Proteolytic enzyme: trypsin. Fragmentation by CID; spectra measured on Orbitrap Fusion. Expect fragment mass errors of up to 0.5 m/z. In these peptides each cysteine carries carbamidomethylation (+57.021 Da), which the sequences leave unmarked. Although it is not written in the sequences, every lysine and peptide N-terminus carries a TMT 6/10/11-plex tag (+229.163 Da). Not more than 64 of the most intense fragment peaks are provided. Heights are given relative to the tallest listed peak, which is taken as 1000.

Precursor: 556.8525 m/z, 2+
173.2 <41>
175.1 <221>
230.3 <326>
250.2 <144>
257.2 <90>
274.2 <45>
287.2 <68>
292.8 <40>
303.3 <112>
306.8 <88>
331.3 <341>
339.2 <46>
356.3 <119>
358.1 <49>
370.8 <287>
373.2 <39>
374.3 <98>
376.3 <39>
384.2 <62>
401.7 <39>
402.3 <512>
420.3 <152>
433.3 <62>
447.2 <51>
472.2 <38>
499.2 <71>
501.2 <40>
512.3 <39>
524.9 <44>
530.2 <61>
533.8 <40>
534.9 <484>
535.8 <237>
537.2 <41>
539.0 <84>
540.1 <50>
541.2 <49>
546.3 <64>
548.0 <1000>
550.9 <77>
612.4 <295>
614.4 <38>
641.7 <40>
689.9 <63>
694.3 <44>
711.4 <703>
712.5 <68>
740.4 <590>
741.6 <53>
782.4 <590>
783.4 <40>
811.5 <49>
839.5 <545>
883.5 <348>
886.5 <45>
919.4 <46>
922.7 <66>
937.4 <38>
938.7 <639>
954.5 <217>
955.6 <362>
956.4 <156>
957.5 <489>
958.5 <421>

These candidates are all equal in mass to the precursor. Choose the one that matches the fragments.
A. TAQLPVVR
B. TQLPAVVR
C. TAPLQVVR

Answer: C (TAPLQVVR). The number of matched b and y ions is 12 for A, 9 for B and 15 for C.

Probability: 0.99
Peak identities:
  175.1 y1
  274.2 y2
  373.2 y3
  501.2 y4
  614.4 y5
  711.4 y6
  356.3 y6++
  782.4 y7
  331.3 b1
  402.3 b2
  499.2 b3
  612.4 b4
  740.4 b5
  839.5 b6
  938.7 b7
  257.2 y2-NH3
  384.2 b2-H2O
  303.3 a1
  374.3 a2
  811.5 a6
  548.0 precursor-H2O++
  783.4 y7 M+1